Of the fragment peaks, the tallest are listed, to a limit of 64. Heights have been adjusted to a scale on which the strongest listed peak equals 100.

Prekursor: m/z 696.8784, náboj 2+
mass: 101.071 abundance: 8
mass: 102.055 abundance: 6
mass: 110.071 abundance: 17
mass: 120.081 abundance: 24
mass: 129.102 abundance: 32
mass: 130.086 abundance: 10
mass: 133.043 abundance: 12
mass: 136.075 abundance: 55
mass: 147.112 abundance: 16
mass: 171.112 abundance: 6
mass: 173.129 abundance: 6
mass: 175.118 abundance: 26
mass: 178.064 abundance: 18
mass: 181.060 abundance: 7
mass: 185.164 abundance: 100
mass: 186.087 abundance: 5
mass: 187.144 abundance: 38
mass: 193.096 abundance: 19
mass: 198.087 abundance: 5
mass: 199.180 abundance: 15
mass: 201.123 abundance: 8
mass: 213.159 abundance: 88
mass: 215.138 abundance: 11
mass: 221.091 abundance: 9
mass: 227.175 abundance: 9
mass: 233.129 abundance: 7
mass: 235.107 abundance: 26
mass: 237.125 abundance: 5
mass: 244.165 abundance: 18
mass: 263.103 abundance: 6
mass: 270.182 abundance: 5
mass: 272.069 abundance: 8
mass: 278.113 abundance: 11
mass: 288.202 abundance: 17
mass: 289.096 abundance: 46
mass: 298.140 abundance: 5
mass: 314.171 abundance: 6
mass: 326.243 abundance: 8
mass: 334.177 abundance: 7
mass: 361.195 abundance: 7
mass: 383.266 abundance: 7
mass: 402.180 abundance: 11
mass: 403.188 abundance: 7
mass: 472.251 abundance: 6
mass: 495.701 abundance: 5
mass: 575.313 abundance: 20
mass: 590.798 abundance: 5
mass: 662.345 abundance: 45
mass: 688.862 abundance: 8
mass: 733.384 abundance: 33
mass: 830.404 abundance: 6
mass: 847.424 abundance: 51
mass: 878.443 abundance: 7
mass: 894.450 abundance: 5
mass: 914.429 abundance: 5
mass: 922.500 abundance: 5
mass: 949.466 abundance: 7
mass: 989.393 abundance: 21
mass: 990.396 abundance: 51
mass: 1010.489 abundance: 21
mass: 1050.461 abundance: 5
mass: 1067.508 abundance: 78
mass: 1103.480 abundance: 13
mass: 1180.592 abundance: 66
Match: VILGYNASGTELR
Confidence: 99%
Modifications: none
Chemical formula: C61H101N17O20
Theoretical neutral mass: 1391.7409 Da
Share of listed intensity explained: 58%
Stretches of unproven order: V1-I2, G9-E11
Ion assignments: a2 (185.164); b2 (213.159); y10 (1067.508); y11 (1180.592); Imm-Y (136.075); y8 (847.424); y6 (662.345); y7 (733.384); y1 (175.118); y9 (1010.489); y5 (575.313); internal-GY-CO (193.096); y2 (288.202); internal-IL-CO (199.180); internal-YN (278.113); internal-IL (227.175); internal-GY (221.091); b3 (326.243); b4 (383.266); internal-LGY (334.177); internal-LG (171.112); Imm-E (102.055); y8-NH3 (830.404); y11(2+) (590.798); internal-NA (186.087)

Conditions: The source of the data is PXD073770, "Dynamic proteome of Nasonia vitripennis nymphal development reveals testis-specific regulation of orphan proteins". The analysed material came from Nasonia vitripennis. The protein sample was treated with trypsin for digestion. Mass spectrometer used: Q Exactive HF.